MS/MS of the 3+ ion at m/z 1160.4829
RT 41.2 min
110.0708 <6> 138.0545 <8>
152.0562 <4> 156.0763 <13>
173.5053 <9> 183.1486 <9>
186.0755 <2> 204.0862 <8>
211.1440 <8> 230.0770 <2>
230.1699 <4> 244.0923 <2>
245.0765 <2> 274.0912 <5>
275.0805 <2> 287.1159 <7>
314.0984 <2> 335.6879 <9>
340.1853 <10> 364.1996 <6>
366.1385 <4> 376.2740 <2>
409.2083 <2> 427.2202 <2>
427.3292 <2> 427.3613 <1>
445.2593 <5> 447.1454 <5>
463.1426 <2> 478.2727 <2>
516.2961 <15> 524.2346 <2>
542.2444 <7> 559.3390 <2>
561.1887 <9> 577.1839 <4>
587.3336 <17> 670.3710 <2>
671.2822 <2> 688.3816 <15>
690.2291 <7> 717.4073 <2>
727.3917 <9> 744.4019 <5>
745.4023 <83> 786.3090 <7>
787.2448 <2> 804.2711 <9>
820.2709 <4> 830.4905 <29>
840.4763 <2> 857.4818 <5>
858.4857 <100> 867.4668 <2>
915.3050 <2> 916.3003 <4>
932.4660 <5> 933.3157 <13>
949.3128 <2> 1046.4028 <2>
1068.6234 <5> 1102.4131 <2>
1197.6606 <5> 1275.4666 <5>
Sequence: [+229.1629]-GASAATGIP[+15.9949]LESDEDSNDNDNDIENENC[+57.0215]MH, 0.99
Mods: a TMT 6/10/11-plex tag on the N-terminus, oxidation on P9 and carbamidomethylation on C28 | Monoisotopic mass: 3478.4212 Da | Error: +1.6 ppm | Explained intensity: 70% | Species: Homo sapiens | Cleavage: one end was not made by the enzyme | Residues the ladder does not order: G1-S3, P9-D20, N21-D22
Matched peaks: y1 156.08, y2 287.12, y3 447.15, y4 561.19, y5 690.23, y6 804.27, y7 933.32, y8 1046.40, y10 1275.47, b3 445.26, b4 516.30, b5 587.33, b6 688.38, b7 745.40, b8 858.49, y6-NH3 787.24, y7-H2O 915.31, b6-H2O 670.37, b7-H2O 727.39, b8-H2O 840.48, a5 559.34, a7 717.41, a8 830.49, int ND 230.08, int EN 244.09, int DE 245.08, int NC[+57.0215] 275.08, imm(H) 110.07, tag ion 230.17

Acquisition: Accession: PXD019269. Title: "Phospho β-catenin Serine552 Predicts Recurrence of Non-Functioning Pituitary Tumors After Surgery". Sample: Homo sapiens. Sample conditions: material: pituitary tumour tissue; clinical group: non-functioning pituitary tumour; extract: TiO2 phosphopeptide enrichment; tmt channels: non-invasive/non-recurrent (126), invasive (127, 129), recurrent (130); fraction: bRPLC fraction 3. Enzyme: trypsin. Mass spectrometer: LTQ Orbitrap. Fragmentation method: HCD.